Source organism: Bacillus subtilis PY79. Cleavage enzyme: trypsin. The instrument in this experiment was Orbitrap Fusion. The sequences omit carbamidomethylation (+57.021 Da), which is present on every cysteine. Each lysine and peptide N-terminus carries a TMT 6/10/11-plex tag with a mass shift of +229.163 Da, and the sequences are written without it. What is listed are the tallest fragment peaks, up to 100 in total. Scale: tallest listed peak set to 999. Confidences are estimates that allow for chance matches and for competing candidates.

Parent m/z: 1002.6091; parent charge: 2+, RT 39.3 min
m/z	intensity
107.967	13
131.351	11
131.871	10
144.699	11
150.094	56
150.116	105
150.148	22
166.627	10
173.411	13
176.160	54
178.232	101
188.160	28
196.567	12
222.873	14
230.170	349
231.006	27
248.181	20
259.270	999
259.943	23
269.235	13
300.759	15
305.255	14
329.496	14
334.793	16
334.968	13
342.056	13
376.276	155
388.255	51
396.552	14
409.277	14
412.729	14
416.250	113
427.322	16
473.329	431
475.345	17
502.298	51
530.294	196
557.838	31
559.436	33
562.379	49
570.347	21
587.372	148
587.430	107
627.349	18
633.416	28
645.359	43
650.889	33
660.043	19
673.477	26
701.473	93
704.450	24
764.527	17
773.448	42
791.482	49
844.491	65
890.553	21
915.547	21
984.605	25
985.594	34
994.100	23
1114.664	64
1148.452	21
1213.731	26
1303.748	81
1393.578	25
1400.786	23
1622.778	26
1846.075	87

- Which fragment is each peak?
  376.276 y1+, 475.345 y2+, 562.379 y3+, 633.416 y4+, 704.450 y5+, 791.482 y6+, 890.553 y7+, 1303.748 y12+, 587.430 b1+, 701.473 b2+, 1114.664 b7+, 557.838 b7++, 1213.731 b8+, 650.889 b9++, 559.436 a1+, 673.477 a2+, 994.100 prec-NH3++, 230.170 cleaved tag

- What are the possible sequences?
  KNPSSAAVSAASVK - secure, 99%

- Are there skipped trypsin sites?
  1 missed, following K1.

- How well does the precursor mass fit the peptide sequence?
  The m/z calculates to 1002.6065, so the error is +2.6 ppm.